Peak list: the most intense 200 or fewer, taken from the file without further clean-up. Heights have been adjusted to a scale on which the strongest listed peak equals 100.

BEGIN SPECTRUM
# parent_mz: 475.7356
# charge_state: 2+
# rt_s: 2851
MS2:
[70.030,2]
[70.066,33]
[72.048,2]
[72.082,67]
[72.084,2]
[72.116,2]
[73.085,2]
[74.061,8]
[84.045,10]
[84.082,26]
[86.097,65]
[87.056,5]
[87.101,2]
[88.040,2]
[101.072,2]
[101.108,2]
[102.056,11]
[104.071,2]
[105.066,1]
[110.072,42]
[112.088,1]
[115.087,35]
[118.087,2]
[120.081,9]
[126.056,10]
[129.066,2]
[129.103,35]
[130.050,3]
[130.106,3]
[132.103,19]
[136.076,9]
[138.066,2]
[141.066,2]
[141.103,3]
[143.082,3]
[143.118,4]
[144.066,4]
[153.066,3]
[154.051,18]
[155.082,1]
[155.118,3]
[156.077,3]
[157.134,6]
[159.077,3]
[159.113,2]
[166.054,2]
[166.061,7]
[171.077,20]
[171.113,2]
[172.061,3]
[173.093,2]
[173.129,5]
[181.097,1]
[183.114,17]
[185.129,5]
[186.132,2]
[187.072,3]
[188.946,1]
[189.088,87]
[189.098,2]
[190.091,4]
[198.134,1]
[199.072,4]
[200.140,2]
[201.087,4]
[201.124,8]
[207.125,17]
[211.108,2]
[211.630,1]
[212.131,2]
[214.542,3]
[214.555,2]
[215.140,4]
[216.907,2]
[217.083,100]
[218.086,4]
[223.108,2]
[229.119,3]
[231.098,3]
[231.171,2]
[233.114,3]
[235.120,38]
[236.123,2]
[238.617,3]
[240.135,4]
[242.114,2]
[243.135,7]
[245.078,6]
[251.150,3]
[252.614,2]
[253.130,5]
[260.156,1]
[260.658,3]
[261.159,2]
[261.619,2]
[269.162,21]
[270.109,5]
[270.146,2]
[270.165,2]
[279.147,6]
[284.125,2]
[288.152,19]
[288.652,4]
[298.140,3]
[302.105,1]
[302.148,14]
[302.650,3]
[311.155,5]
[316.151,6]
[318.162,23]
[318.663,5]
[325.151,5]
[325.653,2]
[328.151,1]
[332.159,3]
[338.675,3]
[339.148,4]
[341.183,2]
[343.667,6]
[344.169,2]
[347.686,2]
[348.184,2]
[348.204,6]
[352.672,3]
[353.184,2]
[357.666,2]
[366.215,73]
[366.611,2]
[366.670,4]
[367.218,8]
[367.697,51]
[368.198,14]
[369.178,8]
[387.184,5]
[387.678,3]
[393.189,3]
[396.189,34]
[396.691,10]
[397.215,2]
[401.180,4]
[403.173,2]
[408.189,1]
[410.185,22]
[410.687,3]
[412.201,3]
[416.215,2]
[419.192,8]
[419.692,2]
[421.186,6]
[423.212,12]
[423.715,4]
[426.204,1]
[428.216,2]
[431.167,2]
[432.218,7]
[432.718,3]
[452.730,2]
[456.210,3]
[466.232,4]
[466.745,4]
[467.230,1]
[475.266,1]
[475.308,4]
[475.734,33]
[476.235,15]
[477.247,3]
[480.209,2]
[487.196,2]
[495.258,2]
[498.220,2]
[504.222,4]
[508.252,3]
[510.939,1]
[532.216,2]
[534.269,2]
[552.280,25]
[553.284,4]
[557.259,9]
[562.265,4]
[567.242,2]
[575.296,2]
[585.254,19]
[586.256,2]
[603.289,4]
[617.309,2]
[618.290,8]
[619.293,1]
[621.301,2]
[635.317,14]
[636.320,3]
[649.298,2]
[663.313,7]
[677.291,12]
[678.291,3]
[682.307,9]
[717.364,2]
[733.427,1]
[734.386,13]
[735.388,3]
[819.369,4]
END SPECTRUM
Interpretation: PTAEGEPHL (confidence 80%); alternatively something else (confidence 20%)
Precursor neutral mass: 949.457 Da
Peak annotations: 70.066 imm P, 74.061 imm T, 84.045 imm E-H2O, 86.097 imm L/I, 87.101 imm L/I iso1, 102.056 imm E, 110.072 imm H, 132.103 y(1), 171.113 a(2), 181.097 b(2)-H2O, 251.150 y(2)-H2O, 269.162 y(2), 270.146 b(3), 270.165 y(2) iso1, 284.125 internal GEP, 332.159 y(6)-H2O^2, 348.204 y(3)-H2O, 366.215 y(3), 367.218 y(3) iso1, 401.180 b(8)-H2O^2, 410.185 b(8)^2, 410.687 b(8)^2 iso1, 421.186 internal GEPH, 428.216 a(5), 456.210 b(5), 475.734 precursor^2, 476.235 precursor^2 iso1, 477.247 y(4)-H2O, 495.258 y(4), 534.269 y(5)-H2O, 552.280 y(5), 553.284 y(5) iso1, 557.259 a(6), 567.242 b(6)-H2O, 585.254 b(6), 586.256 b(6) iso1, 663.313 y(6)-H2O, 682.307 b(7), 819.369 b(8)

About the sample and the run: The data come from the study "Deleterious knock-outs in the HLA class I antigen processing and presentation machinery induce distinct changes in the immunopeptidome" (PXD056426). The sample is from Homo sapiens. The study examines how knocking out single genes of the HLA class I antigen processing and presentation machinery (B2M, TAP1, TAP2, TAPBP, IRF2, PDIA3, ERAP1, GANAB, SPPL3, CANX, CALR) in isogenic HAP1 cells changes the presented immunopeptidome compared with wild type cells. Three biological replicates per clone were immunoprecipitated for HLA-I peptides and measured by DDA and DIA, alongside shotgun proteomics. Experimental condition: strain: HAP1; material: cultured cells; extract: HLA class I immunopeptides (W6/32 immunoprecipitation). Was there a digestion step? No, the peptides were measured without protease treatment. For these measurements the instrument was Q Exactive HF and fragmentation was done by HCD.